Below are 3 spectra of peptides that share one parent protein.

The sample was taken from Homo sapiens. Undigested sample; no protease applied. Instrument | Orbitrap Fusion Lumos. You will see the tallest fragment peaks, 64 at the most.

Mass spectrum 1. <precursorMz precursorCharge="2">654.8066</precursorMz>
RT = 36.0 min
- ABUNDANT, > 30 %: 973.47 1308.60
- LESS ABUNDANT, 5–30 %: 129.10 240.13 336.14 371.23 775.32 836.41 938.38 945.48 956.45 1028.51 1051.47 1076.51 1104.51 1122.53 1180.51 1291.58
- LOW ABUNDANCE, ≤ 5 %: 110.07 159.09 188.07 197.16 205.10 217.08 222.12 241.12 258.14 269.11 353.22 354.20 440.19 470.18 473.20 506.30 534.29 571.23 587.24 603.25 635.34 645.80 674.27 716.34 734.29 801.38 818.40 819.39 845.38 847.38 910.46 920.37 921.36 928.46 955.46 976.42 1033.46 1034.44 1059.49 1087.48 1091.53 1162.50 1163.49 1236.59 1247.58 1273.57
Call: KEIYTSNHMW
How sure: high, 99%
Competing matches: none found
Fragment assignments:
parent: 1308.60
b8: 973.47
y8: 1051.47
b9: 1104.51
a8: 945.48
y7: 938.38
y9: 1180.51
b7: 836.41
y6: 775.32
b8-NH3: 956.45
b2-H2O: 240.13
y2: 336.14
a9: 1076.51
b3: 371.23
y5: 674.27
imm(H): 110.07
y1: 205.10
b7-NH3: 819.39
y3: 473.20
b9-NH3: 1087.48
parent-H2O 2+: 645.80
b2: 258.14
b4: 534.29
y8-NH3: 1034.44
b3-H2O: 353.22
y9-NH3: 1163.49
y9-H2O: 1162.50
b2-NH3: 241.12
y7-NH3: 921.36
b8-H2O: 955.46
y4: 587.24
b7-H2O: 818.40
b5: 635.34
imm(W): 159.09
b3-NH3: 354.20
int(HM): 269.11
y7-H2O: 920.37
y8-H2O: 1033.46
int(TSNH): 440.19
a4: 506.30
int(SNHM): 470.18

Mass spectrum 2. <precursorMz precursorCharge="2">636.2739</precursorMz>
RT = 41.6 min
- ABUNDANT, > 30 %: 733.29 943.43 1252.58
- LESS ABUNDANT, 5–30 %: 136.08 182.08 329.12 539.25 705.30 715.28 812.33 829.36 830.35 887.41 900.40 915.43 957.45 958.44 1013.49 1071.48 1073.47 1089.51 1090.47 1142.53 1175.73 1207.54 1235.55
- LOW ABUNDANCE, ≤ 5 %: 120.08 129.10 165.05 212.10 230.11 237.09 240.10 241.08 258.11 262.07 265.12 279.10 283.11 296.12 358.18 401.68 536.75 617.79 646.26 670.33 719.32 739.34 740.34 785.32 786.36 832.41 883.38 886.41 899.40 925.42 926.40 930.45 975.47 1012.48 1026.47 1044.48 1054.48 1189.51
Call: RMDENSPLM(+15.99)Y
How sure: high, 99%
Competing matches: none found
Fragment assignments:
b8: 943.43
b6: 733.29
b6-H2O: 715.28
imm(Y): 136.08
y2: 329.12
a8: 915.43
b9: 1090.47
b7-H2O: 812.33
y1: 182.08
y4: 539.25
a6: 705.30
b7: 830.35
y2-CH4SO: 265.12
b5: 646.26
b9-CH4SO: 1026.47
int(PLM(+15.99)): 358.18
b8-H2O: 925.42
b8-NH3: 926.40

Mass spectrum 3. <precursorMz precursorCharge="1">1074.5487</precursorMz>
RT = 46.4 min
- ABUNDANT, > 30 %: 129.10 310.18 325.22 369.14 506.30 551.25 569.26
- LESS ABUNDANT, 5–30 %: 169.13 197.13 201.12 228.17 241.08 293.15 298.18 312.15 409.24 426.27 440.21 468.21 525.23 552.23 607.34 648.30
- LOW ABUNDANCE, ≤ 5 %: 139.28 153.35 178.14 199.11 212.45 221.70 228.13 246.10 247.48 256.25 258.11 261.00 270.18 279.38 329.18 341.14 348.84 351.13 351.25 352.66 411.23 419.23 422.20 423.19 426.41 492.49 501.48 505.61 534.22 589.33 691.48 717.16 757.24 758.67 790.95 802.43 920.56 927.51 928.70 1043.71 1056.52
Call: (-17.03)-QEQVTPVKY
How sure: high, 99%
Competing matches: none found
Fragment assignments:
b3: 369.14
y2: 310.18
y4: 506.30
b5: 569.26
int(PVK): 325.22
b5-H2O: 551.25
b4: 468.21
int(PV): 197.13
a4: 440.21
y5: 607.34
int(PV-CO): 169.13
int(VT): 201.12
b6-H2O: 648.30
int(VTP): 298.18
int(VK): 228.17
b2: 241.08
y3: 409.24
b5-NH3: 552.23
int(TPVK): 426.27
int(TP): 199.11
int(EQ): 258.11
int(QVT): 329.18
a3: 341.14
y5-H2O: 589.33
int(QV): 228.13

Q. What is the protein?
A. Inositol 1,4,5-trisphosphate-gated calcium channel ITPR1 (ITPR1, Q14643).